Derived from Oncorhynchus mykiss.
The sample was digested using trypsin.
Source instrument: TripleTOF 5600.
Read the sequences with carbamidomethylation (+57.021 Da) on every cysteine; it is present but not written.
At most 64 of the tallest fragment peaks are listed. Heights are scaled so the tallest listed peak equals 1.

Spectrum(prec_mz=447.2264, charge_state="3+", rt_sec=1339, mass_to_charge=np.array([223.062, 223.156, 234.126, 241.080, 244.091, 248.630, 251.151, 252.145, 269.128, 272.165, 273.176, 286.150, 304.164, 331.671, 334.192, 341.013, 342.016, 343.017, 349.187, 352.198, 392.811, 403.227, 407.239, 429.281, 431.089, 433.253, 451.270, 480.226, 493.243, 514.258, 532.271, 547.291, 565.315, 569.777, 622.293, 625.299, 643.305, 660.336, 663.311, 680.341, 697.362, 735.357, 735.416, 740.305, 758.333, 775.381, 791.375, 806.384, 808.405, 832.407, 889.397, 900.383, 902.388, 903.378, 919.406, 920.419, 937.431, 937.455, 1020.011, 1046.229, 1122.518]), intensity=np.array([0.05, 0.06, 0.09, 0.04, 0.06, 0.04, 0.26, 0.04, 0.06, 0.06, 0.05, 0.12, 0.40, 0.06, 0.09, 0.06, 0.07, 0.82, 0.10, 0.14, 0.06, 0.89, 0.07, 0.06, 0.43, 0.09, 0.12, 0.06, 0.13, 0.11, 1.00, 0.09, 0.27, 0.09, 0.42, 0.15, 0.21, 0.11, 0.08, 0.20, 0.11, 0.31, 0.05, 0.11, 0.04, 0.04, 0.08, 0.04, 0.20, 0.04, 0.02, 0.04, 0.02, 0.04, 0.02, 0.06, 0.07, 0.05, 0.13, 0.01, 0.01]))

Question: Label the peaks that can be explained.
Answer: 304.164 is y2 +ER | 403.227 is y3 +V | 532.271 is y4 +E | 660.336 is y5 +Q | 889.397 is y7 +ND | 251.151 is b2 +LH | 352.198 is b3 +T | 451.270 is b4 +V | 565.315 is b5 +N | 680.341 is b6 +D | 808.405 is b7 +Q | 937.431 is b8 +E | 286.150 is y2-H2O | 514.258 is y4-H2O | 643.305 is y5-NH3 | 758.333 is y6-NH3 | 334.192 is b3-H2O | 433.253 is b4-H2O | 547.291 is b5-H2O | 663.311 is b6-NH3 | 331.671 is b6-H2O++ | 791.375 is b7-NH3 | 920.419 is b8-NH3 | 223.156 is a2

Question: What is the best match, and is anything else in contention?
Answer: LHTVNDQEVER
Confidence: very strong, 99%
Alternative assignments: none close

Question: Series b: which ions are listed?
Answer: b2, b3, b4, b5, b6, b7 and b8.

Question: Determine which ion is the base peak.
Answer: At m/z 532.271 the ion is y4, which denotes the last 4 residues (EVER), charge 1+.

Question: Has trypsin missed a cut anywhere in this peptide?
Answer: No missed sites.

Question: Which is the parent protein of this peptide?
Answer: Enoyl-CoA delta isomerase 2 (A0A8C7PY26), residues 328 to 338 (other genes whose proteins hold it: 7).